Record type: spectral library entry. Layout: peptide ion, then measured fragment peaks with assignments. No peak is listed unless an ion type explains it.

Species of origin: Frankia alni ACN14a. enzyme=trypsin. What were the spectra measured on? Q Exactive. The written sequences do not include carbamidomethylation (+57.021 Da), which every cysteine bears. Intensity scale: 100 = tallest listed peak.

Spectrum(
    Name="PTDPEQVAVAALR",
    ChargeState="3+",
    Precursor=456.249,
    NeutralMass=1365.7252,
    mz_values=np.array([101.071, 102.055, 157.134, 158.093, 171.113, 175.119, 185.128, 227.103, 242.150, 271.176, 288.202, 314.135, 355.161, 359.241, 411.187, 430.278, 529.348, 540.232, 600.384, 668.287, 699.455, 767.357, 838.398]),
    intensity_values=np.array([27, 21, 26, 22, 25, 86, 16, 14, 13, 14, 19, 23, 34, 31, 17, 88, 95, 34, 100, 76, 22, 18, 12]),
    assignment=["Imm-Q", "Imm-E", "int(AL-CO)", "y1-NH3", "a2", "y1", "int(AL)", "int(PE)", "int(AVA)", "y2-NH3", "y2", "b3", "int(PEQ)", "y3", "b4", "y4", "y5", "b5", "y6", "b6", "y7", "b7", "b8"]
)
Estimated probability: 99%